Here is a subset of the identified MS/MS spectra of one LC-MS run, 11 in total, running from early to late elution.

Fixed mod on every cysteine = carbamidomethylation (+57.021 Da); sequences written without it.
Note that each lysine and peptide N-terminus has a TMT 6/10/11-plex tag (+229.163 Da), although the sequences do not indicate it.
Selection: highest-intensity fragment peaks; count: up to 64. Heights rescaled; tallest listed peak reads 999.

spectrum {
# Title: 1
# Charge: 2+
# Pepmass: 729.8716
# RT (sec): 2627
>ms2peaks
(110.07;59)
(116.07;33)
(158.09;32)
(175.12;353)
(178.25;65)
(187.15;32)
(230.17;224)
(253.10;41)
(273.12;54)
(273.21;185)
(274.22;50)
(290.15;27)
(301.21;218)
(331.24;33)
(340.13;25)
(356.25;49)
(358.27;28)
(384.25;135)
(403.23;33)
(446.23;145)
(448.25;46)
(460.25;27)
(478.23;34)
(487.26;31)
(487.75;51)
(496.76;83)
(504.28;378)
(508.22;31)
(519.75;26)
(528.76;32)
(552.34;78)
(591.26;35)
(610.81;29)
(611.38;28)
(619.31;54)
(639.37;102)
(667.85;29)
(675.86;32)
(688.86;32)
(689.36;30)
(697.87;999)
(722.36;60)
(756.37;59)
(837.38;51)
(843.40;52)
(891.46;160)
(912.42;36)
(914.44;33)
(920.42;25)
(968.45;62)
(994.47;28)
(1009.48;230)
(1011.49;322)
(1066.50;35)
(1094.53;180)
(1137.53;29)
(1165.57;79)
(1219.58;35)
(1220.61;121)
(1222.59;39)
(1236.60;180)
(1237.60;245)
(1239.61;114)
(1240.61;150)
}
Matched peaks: y1 +R at 175.12 | y2 +D at 290.15 | y3 +I at 403.23 | y4 +T at 504.28 | y5 +D at 619.31 | y6 +H at 756.37 | y7 +S at 843.40 | y8 +A at 914.44 | y9 +P at 1011.49 | b1 +A at 301.21 | b2 +M[Oxidation] at 448.25 | b7^2 at 478.23 | b8^2 +T at 528.76 | y1-NH3 at 158.09 | y2-NH3 at 273.12 | y4-NH3 at 487.26 | y9-NH3 at 994.47 | y10-CH4SO at 1094.53 | b2-CH4SO at 384.25 | b4-CH4SO at 552.34 | b5-CH4SO at 639.37 | b7-CH4SO at 891.46 | b8-H2O^2 at 519.75 | b10-CH4SO at 1220.61 | a1 at 273.21 | prec-CH4SO^2 at 697.87 | SHD internal at 340.13 | PASHD internal at 508.22 | Imm-H at 110.07 | cleaved tag at 230.17
Plausible peptides: {"AM[Oxidation]PASHDTIDR": "99%"}
Formula: C57[13C]4H100N17[15N]O21S
Cleavages seen: 10 of 10
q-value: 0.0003
From protein: D-lactate dehydrogenase (cytochrome) (Dhaf_3228, B8G1J4)

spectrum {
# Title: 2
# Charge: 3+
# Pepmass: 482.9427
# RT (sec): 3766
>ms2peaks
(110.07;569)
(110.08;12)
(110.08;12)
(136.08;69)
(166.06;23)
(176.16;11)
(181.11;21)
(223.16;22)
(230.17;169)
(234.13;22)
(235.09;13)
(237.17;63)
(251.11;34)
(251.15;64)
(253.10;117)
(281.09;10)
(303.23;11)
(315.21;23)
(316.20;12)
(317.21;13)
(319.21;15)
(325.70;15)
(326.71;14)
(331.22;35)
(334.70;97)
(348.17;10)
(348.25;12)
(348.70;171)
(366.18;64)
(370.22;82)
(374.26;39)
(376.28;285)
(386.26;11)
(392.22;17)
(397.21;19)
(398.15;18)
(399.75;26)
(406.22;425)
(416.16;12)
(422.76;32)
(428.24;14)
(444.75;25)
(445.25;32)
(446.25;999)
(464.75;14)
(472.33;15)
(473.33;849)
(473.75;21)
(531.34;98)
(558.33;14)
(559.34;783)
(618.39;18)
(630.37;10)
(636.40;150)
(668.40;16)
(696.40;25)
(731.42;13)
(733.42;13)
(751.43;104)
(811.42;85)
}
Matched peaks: y1 +K at 376.28 | y2 +P at 473.33 | y2^2 at 237.17 | y3 +Y at 636.40 | y4 +D at 751.43 | y5^2 +H at 444.75 | b1 +T at 331.22 | b2 +D at 446.25 | b3 +L at 559.34 | b4 +H at 696.40 | b4^2 at 348.70 | b5 +D at 811.42 | b5^2 at 406.22 | y3-H2O at 618.39 | y4-H2O at 733.42 | b2-H2O at 428.24 | b5-H2O^2 at 397.21 | a1 at 303.23 | a3 at 531.34 | a4 at 668.40 | LH-CO internal at 223.16 | LH internal at 251.15 | HD internal at 253.10 | DLH internal at 366.18 | HDY internal at 416.16 | Imm-H at 110.07 | Imm-Y at 136.08 | cleaved tag at 230.17
Plausible peptides: {"TDLHDYPK": "99%"}
Formula: C60[13C]8H105N13[15N]2O19
Cleavages seen: 7 of 7
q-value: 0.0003
From protein: AAA+ ATPase domain-containing protein (Dhaf_3284, B8G2F2)

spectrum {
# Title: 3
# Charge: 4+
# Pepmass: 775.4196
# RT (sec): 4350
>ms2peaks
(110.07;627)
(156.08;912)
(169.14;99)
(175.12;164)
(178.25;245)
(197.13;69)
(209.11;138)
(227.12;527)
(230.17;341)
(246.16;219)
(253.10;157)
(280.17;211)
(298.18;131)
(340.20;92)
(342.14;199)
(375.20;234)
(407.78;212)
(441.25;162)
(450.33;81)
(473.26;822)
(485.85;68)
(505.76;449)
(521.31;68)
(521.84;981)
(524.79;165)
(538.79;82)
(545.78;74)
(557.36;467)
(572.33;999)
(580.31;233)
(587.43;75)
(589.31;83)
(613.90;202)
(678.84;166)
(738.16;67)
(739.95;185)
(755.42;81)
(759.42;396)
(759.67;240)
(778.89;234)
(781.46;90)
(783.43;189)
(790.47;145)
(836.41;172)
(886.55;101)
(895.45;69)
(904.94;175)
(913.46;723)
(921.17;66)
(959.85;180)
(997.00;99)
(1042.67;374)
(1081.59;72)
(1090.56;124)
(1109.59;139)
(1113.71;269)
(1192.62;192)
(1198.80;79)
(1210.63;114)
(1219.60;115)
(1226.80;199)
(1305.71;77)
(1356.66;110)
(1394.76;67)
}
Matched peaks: y1 +R at 175.12 | y2 +A at 246.16 | y3 +E at 375.20 | b1 +K at 587.43 | b3^2 +LN at 407.78 | b5 +LD at 1042.67 | b5^2 at 521.84 | b6 +A at 1113.71 | b6^2 at 557.36 | b7 +I at 1226.80 | b7^2 at 613.90 | b9^2 +HD at 739.95 | b10^2 +T at 790.47 | y7-CH4SO at 1090.56 | y8-CH4SO at 1219.60 | y9-CH4SO at 1356.66 | b10-H2O^2 at 781.46 | a7 at 1198.80 | prec-CH4SO^4 at 759.42 | Imm-H at 110.07 | cleaved tag at 230.17 | prec-CH4SO^4 13C at 759.67
Plausible peptides: {"KLNLDAIHDTVHEM[Oxidation]CKDEAR": "99%"}
Formula: C123[13C]12H223N34[15N]3O41S2
Cleavages seen: 10 of 19
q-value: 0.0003
From protein: Rubrerythrin (Dhaf_4567, B8FWS0)

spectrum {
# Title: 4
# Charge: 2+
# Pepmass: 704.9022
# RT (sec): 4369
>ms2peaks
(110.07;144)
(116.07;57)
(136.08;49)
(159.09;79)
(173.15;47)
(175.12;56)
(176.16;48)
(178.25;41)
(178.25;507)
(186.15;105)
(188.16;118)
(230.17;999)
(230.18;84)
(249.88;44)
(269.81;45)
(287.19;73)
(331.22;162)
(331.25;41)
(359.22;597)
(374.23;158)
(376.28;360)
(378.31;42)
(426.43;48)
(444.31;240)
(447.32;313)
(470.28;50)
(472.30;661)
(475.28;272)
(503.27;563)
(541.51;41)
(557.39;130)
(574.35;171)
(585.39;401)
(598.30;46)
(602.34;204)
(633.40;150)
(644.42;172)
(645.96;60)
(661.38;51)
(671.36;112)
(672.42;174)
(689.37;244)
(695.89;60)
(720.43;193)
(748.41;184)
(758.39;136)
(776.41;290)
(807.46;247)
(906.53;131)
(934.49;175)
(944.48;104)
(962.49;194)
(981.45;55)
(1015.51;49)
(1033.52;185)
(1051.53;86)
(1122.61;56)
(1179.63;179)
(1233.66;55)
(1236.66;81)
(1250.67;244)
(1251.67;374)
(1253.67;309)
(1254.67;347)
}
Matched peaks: y1 +K at 376.28 | y2 +A at 447.32 | y3 +W at 633.40 | y4 +S at 720.43 | y5 +S at 807.46 | y6 +V at 906.53 | y8 +SE at 1122.61 | b1 +G at 287.19 | b2 +S at 374.23 | b3 +E at 503.27 | b4 +V at 602.34 | b5 +S at 689.37 | b6 +S at 776.41 | b7 +W at 962.49 | b8 +A at 1033.52 | b5-H2O at 671.36 | b6-H2O at 758.39 | b7-H2O at 944.48 | b8-H2O at 1015.51 | a3 at 475.28 | a4 at 574.35 | a5 at 661.38 | a6 at 748.41 | a7 at 934.49 | prec-H2O^2 at 695.89 | Imm-W at 159.09 | cleaved tag at 230.17
Plausible peptides: {"GSEVSSWAK": "99%"}
Formula: C57[13C]8H103N13[15N]2O19
Cleavages seen: 8 of 8
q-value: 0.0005
From protein: Cysteine-rich domain-containing protein (Dhaf_2911, B8FYL1)

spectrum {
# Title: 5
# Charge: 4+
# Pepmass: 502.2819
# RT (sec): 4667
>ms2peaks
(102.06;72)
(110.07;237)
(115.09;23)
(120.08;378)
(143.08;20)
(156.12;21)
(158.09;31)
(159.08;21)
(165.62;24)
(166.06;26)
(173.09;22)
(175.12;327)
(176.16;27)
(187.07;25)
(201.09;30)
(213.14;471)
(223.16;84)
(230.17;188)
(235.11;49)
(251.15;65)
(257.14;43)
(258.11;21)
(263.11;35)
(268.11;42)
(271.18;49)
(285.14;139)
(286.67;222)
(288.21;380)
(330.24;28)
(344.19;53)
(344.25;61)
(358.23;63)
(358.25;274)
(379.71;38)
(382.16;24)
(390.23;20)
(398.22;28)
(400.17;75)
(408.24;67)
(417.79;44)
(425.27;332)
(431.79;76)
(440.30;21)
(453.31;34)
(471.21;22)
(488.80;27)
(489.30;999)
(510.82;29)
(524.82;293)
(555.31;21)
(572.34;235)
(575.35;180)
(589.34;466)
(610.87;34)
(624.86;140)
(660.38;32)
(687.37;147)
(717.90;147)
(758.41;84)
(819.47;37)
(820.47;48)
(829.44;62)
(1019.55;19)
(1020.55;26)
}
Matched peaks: y1 +R at 175.12 | y2 +I at 288.21 | y3 +H at 425.27 | y3^2 at 213.14 | y4 +F at 572.34 | y4^2 at 286.67 | y5 +D at 687.37 | y5^2 at 344.19 | y6 +A at 758.41 | y6^2 at 379.71 | y7 +A at 829.44 | b1 +Q at 358.23 | b2^2 +K at 358.25 | b3^2 +F at 431.79 | b4^2 +D at 489.30 | b5^2 +A at 524.82 | b6^2 +E at 589.34 | b7^2 +A at 624.86 | b8^2 +A at 660.38 | b9^2 +D at 717.90 | y1-NH3 at 158.09 | y2-NH3 at 271.18 | y3-NH3 at 408.24 | y4-NH3 at 555.31 | a1 at 330.24 | AA-CO internal at 115.09 | AA internal at 143.08 | DA-CO internal at 159.08 | AE-CO internal at 173.09 | DA internal at 187.07 | AE internal at 201.09 | HI-CO internal at 223.16 | FD-CO internal at 235.11 | HI internal at 251.15 | FH-CO internal at 257.14 | AAD internal at 258.11 | FD internal at 263.11 | FH internal at 285.14 | FHI internal at 398.22 | DFH internal at 400.17 | ADFH internal at 471.21 | Imm-E at 102.06 | Imm-H at 110.07 | Imm-F at 120.08 | cleaved tag at 230.17
Plausible peptides: {"QKFDAEAADFHIR": "99%"}
Formula: C85[13C]8H142N22[15N]2O25
Cleavages seen: 12 of 12
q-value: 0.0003
From protein: YlqD protein (Dhaf_0734, B8FW12)

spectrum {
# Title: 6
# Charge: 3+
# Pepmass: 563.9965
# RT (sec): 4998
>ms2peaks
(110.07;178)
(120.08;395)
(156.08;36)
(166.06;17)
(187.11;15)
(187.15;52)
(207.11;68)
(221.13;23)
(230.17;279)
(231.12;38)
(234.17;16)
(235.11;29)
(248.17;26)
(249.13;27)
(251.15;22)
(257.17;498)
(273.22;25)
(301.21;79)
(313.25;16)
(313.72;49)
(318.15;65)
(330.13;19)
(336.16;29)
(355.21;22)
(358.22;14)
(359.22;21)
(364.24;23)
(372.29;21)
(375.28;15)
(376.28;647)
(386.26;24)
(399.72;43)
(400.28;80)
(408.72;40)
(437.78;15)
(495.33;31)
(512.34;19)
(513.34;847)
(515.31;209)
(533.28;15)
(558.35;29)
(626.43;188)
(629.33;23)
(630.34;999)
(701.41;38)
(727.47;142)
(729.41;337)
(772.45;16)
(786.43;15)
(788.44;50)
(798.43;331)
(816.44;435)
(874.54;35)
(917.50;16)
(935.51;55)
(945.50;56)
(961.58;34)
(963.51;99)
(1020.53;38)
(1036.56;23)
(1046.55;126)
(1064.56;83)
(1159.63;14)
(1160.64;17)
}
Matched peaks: y1 +K at 376.28 | y2 +H at 513.34 | y2^2 at 257.17 | y3 +I at 626.43 | y3^2 at 313.72 | y4 +T at 727.47 | y4^2 at 364.24 | y5 +F at 874.54 | y5^2 at 437.78 | y6 +S at 961.58 | b1 +A at 301.21 | b2 +V at 400.28 | b3 +D at 515.31 | b4 +D at 630.34 | b5 +V at 729.41 | b6 +S at 816.44 | b7 +F at 963.51 | b8 +T at 1064.56 | y2-H2O at 495.33 | b6-H2O at 798.43 | b7-H2O at 945.50 | b8-H2O at 1046.55 | b9-H2O at 1159.63 | a1 at 273.22 | a2 at 372.29 | a5 at 701.41 | a6 at 788.44 | a7 at 935.51 | a8 at 1036.56 | VS internal at 187.11 | SF-CO internal at 207.11 | FT-CO internal at 221.13 | FT-H2O internal at 231.12 | SF internal at 235.11 | FT internal at 249.13 | IH internal at 251.15 | SFT-H2O internal at 318.15 | VDD internal at 330.13 | SFT internal at 336.16 | Imm-H at 110.07 | Imm-F at 120.08 | cleaved tag at 230.17 | b9-H2O 13C at 1160.64
Plausible peptides: {"AVDDVSFTIHK": "99%"}
Formula: C71[13C]8H126N16[15N]2O22
Cleavages seen: 10 of 10
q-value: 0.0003
From protein: Oligopeptide/dipeptide ABC transporter, ATPase subunit (Dhaf_0457, B8G201)

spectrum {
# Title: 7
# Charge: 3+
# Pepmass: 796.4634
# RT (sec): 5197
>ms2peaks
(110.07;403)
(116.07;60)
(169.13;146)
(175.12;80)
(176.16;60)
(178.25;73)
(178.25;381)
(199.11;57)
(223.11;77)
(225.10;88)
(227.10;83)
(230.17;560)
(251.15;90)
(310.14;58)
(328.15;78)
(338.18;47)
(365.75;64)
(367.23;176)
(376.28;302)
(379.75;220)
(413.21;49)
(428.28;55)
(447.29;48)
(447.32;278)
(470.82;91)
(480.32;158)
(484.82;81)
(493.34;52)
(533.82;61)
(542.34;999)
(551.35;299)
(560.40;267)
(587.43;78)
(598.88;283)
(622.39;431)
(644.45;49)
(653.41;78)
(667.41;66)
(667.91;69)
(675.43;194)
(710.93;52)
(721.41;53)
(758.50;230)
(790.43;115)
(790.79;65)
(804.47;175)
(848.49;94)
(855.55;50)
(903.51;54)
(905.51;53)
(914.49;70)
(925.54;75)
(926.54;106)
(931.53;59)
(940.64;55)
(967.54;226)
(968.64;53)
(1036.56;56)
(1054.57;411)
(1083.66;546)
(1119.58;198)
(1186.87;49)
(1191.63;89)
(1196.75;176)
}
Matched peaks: y1 +K at 376.28 | y2 +A at 447.32 | y3 +I at 560.40 | y4 +D at 675.43 | y5 +E at 804.47 | y6 +Y at 967.54 | y7 +S at 1054.57 | y8 +H at 1191.63 | b1 +K at 587.43 | b2 +G at 644.45 | b3 +N at 758.50 | b3^2 at 379.75 | b4 +P at 855.55 | b4^2 at 428.28 | b5 +L at 968.64 | b5^2 at 484.82 | b6 +D at 1083.66 | b6^2 at 542.34 | b7 +L at 1196.75 | b7^2 at 598.88 | b8^2 +H at 667.41 | b9^2 +S at 710.93 | b12^2 +YED at 914.49 | y7-H2O at 1036.56 | b6-NH3^2 at 533.82 | a5 at 940.64 | prec-NH3^3 at 790.79 | HS internal at 225.10 | LH internal at 251.15 | LHS internal at 338.18 | Imm-H at 110.07 | cleaved tag at 230.17 | b8^2 13C at 667.91
Plausible peptides: {"KGNPLDLHSYEDIAK": "99%"}
Formula: C99[13C]12H178N23[15N]3O31
Cleavages seen: 14 of 14
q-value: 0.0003
From protein: Ectoine/hydroxyectoine ABC transporter solute-binding protein (Dhaf_0746, B8FW24)

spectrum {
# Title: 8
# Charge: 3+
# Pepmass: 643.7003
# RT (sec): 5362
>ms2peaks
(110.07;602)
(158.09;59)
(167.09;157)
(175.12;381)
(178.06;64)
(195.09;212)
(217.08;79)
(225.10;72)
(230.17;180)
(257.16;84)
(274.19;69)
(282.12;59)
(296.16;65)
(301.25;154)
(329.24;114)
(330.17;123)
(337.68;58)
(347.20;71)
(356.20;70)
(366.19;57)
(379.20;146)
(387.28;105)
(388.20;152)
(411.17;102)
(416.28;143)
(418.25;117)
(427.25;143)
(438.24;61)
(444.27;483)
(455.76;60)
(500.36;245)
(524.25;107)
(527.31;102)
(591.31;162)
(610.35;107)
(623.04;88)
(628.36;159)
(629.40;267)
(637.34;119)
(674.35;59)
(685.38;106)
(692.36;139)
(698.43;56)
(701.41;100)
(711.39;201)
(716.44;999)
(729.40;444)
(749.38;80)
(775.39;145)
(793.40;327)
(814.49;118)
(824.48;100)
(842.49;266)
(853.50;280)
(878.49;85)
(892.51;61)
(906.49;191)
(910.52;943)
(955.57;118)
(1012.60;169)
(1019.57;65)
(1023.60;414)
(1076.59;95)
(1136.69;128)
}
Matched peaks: y1 +R at 175.12 | y2 +V at 274.19 | y3 +L at 387.28 | y4 +I at 500.36 | y5 +E at 629.40 | y6 +S at 716.44 | y7 +H at 853.50 | y7^2 at 427.25 | y8 +G at 910.52 | y8^2 at 455.76 | y9 +L at 1023.60 | y10 +L at 1136.69 | b1 +V at 329.24 | b2 +D at 444.27 | b3 +M[Oxidation] at 591.31 | b4 +T at 692.36 | b5 +T at 793.40 | b6 +L at 906.49 | b7 +L at 1019.57 | b8 +G at 1076.59 | y1-NH3 at 158.09 | y2-NH3 at 257.16 | y6-H2O at 698.43 | y7-H2O^2 at 418.25 | y8-H2O at 892.51 | b3-CH4SO at 527.31 | b4-CH4SO at 628.36 | b4-H2O at 674.35 | b5-CH4SO at 729.40 | b5-H2O at 775.39 | b6-CH4SO at 842.49 | b7-CH4SO at 955.57 | b8-CH4SO at 1012.60 | a1 at 301.25 | a2 at 416.28 | a6 at 878.49 | GH-CO internal at 167.09 | GH internal at 195.09 | SE internal at 217.08 | HS internal at 225.10 | GHS internal at 282.12 | SEI internal at 330.17 | GHSE internal at 411.17 | Imm-H at 110.07 | cleaved tag at 230.17
Plausible peptides: {"VDM[Oxidation]TTLLGHSEILVR": "99%"}
Formula: C81[13C]4H146N21[15N]O26S
Cleavages seen: 14 of 14
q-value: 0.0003
From protein: Flagellar motor switch protein FliM (Dhaf_4143, B8FTQ9)

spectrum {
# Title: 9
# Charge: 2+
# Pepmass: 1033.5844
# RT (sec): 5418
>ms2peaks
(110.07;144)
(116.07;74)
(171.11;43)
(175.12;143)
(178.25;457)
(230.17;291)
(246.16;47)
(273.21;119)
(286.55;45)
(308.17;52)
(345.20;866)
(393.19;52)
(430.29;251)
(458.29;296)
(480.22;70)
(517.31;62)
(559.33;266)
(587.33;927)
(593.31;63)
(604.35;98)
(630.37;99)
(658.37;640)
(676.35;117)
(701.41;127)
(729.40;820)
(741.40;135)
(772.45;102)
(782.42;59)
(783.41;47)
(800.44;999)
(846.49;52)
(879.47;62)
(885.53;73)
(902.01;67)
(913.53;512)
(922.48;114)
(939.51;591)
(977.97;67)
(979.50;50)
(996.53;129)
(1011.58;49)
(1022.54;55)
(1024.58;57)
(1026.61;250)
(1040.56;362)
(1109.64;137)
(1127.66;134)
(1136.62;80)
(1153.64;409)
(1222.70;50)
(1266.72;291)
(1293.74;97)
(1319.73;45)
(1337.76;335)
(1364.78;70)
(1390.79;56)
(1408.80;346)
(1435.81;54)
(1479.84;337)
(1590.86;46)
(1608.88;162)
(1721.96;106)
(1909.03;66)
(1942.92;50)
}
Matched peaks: y1 +R at 175.12 | y2 +A at 246.16 | y5 +GLT at 517.31 | y6 +S at 604.35 | y7 +H at 741.40 | y9 +PT at 939.51 | y10 +T at 1040.56 | y11 +L at 1153.64 | y12 +I at 1266.72 | y13 +A at 1337.76 | y14 +A at 1408.80 | y15 +A at 1479.84 | y16 +E at 1608.88 | y17 +L at 1721.96 | b1 +D at 345.20 | b2 +L at 458.29 | b3 +E at 587.33 | b4 +A at 658.37 | b5 +A at 729.40 | b6 +A at 800.44 | b7 +I at 913.53 | b8 +L at 1026.61 | b9 +T at 1127.66 | y9-NH3 at 922.48 | y10-H2O at 1022.54 | y11-NH3 at 1136.62 | y14-H2O at 1390.79 | y16-H2O at 1590.86 | b6-H2O at 782.42 | b16-H2O^2 at 902.01 | a2 at 430.29 | a3 at 559.33 | a4 at 630.37 | a5 at 701.41 | a6 at 772.45 | a7 at 885.53 | prec-H2O^2 at 1024.58 | GL internal at 171.11 | PTHSG internal at 480.22 | PTHSGL internal at 593.31 | Imm-H at 110.07 | cleaved tag at 230.17
Plausible peptides: {"DLEAAAILTPTHSGLTAR": "99%"}
Formula: C87[13C]4H153N24[15N]O29
Cleavages seen: 14 of 17
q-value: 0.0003
From protein: Pyruvate kinase (Dhaf_2755, B8FWG8)

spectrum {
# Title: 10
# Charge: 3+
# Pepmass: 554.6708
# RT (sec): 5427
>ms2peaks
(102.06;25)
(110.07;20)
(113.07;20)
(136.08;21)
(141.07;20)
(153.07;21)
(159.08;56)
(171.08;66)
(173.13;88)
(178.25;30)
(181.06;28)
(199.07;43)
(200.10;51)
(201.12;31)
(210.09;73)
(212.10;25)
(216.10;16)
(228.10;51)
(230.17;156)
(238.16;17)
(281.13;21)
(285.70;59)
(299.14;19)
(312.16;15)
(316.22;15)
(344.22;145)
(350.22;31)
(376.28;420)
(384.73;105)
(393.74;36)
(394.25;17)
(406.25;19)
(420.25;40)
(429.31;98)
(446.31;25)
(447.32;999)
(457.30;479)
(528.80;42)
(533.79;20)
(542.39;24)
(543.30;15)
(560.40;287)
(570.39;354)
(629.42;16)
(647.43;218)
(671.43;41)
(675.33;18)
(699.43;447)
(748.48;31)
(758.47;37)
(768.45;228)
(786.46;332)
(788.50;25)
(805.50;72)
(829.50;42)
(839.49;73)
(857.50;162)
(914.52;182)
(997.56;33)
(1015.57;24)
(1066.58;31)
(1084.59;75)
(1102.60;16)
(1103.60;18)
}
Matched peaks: y1 +K at 376.28 | y2 +A at 447.32 | y3 +L at 560.40 | y4 +S at 647.43 | y5 +T at 748.48 | y6 +G at 805.50 | b1 +N at 344.22 | b2 +I at 457.30 | b3 +L at 570.39 | b4 +E at 699.43 | b5 +S at 786.46 | b6 +A at 857.50 | b7 +G at 914.52 | b8 +T at 1015.57 | b9 +S at 1102.60 | y4-H2O at 629.42 | y6-H2O^2 at 394.25 | b5-H2O at 768.45 | b6-H2O at 839.49 | b8-H2O at 997.56 | b9-H2O at 1084.59 | a1 at 316.22 | a2 at 429.31 | a3 at 542.39 | a4 at 671.43 | a5 at 758.47 | a6 at 829.50 | SA-H2O internal at 141.07 | SA internal at 159.08 | SL-CO internal at 173.13 | SL internal at 201.12 | SAG internal at 216.10 | Imm-E at 102.06 | cleaved tag at 230.17 | b9 13C at 1103.60
Plausible peptides: {"NILESAGTSLAK": "99%"}
Formula: C67[13C]8H130N16[15N]2O23
Cleavages seen: 11 of 11
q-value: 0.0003
From protein: Endoribonuclease L-PSP (Dhaf_1323, B8G261)

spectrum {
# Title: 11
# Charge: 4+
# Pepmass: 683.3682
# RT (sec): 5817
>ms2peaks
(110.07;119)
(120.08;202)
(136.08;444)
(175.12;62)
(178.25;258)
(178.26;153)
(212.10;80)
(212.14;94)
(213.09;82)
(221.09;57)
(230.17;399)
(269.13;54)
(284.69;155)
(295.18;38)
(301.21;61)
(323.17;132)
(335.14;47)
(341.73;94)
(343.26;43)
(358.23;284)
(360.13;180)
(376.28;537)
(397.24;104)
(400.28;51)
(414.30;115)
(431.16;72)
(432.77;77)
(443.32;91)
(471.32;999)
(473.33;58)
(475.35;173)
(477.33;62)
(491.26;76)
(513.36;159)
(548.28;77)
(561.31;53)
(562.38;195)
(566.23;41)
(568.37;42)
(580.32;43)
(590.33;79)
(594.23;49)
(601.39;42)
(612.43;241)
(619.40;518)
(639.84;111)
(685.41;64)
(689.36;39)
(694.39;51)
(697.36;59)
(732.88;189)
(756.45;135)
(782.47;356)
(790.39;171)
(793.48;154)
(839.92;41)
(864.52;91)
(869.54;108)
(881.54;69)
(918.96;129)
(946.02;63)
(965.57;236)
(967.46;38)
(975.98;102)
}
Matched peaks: y1 +K at 376.28 | y2 +V at 475.35 | y3 +S at 562.38 | y4 +G at 619.40 | y5 +Y at 782.47 | y6 +V at 881.54 | b1 +Q at 358.23 | b2 +I at 471.32 | b3 +P at 568.37 | b5 +PQ at 793.48 | b6 +A at 864.52 | b7 +T at 965.57 | y4-H2O at 601.39 | a2 at 443.32 | PD internal at 213.09 | YG internal at 221.09 | PPQ internal at 323.17 | PDM[Oxidation] internal at 360.13 | PDM[Oxidation]A internal at 431.16 | PDM[Oxidation]AY internal at 594.23 | Imm-F at 120.08 | Imm-Y at 136.08 | cleaved tag at 230.17
Plausible peptides: {"QIPPQATPDM[Oxidation]AYGSFVYGSVK": "99%"}
Formula: C119[13C]8H194N26[15N]2O36S
Cleavages seen: 12 of 20
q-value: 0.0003
From protein: 4-phytase (Dhaf_0453, B8G1Z7)

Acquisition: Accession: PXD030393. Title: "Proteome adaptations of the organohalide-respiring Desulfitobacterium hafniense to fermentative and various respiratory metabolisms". The sample derives from Desulfitobacterium hafniense DCB-2. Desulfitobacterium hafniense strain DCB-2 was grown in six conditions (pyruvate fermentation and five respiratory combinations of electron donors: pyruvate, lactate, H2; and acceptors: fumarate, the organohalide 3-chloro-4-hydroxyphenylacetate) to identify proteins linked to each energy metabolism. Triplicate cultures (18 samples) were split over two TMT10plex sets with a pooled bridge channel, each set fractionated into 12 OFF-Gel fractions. Conditions of this sample: strain: DCB-2; material: cells; extract: OFF-Gel peptide fraction; fraction: 05. Proteolysis was carried out with trypsin. MS instrument: Orbitrap Fusion Lumos | fragmentation: HCD.